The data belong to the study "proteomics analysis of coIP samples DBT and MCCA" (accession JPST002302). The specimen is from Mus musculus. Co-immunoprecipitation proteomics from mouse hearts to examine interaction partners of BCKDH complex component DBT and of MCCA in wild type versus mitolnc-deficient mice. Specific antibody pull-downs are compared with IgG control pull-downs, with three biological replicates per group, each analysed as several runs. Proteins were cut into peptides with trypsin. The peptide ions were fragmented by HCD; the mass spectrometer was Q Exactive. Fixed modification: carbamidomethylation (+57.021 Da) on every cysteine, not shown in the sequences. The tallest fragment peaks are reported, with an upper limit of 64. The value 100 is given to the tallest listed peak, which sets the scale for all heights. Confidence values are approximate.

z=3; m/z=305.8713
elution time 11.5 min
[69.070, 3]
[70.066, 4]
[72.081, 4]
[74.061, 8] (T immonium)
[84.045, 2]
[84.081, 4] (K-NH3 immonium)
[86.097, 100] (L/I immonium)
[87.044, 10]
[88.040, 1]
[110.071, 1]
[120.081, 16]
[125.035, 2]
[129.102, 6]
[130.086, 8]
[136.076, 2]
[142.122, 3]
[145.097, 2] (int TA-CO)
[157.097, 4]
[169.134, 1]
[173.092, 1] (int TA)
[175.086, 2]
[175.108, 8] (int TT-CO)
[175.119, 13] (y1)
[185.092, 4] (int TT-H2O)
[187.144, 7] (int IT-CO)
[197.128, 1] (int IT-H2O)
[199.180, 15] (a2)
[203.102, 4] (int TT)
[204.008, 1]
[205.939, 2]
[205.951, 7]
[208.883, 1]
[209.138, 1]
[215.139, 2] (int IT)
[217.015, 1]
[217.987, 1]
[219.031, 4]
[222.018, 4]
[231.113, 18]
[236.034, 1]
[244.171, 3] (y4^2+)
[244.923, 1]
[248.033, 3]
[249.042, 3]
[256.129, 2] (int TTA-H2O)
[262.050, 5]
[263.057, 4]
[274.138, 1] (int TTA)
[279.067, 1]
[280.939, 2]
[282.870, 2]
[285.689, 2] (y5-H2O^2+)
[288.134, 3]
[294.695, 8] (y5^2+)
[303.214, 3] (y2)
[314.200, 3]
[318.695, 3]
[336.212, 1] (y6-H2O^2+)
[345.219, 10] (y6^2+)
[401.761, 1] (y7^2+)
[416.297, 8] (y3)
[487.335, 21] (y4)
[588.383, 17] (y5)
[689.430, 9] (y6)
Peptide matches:
* LITTALKR [99%]
Elemental formula: C41H78N12O11
Calculated mass: 914.5913 Da
Error: +0.8 ppm
Share of listed intensity explained: 64%
Bond coverage: 7 of 7
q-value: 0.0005
Protein match: Dehydrogenase/reductase SDR family member 4 (Dhrs4, Q99LB2)
Location: 100-107
Taxon: Mus musculus
Observed mass: 914.592 Da